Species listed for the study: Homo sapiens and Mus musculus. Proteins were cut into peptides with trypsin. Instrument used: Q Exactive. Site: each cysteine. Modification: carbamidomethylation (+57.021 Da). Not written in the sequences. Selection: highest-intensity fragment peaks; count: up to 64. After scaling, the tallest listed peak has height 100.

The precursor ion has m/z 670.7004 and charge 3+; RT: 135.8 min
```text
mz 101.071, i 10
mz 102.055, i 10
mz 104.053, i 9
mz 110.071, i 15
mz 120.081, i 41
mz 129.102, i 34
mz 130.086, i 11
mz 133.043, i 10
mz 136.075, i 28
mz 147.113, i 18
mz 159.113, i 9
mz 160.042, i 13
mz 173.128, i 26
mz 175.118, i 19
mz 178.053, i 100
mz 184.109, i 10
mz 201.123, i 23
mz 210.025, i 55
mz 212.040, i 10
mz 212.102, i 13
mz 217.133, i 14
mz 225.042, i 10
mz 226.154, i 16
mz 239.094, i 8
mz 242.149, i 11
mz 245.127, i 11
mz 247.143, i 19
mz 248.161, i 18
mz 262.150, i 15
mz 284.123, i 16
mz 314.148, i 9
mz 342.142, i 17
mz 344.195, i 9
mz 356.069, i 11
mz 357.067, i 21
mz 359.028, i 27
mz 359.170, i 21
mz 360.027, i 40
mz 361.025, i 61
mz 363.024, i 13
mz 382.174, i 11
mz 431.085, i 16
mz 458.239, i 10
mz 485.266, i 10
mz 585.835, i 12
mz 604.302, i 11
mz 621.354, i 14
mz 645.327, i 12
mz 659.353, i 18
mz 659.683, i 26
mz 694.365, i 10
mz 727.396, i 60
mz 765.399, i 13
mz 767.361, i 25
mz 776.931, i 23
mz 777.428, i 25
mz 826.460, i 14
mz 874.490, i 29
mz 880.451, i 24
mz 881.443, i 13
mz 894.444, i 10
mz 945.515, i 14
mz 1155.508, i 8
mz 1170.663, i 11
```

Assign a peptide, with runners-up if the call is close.
NPFVVPDAPKAPEVTTVTK (99%)

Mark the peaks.
immonium E	102.06
immonium F	120.08
y1-H2O	129.10
y1-NH3	130.09
y1	147.11
a2	184.11
b2	212.10
y2	248.16
internal PDA	284.12
b3-NH3	342.14
internal PFV	344.20
b3	359.17
b4	458.24
y11++	585.84
y12++	621.35
y14++	727.40
y15++	776.93
y7	777.43
y16++	826.46
y8	874.49
y9	945.52
y11	1170.66

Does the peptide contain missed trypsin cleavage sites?
Missed after K10; count 1.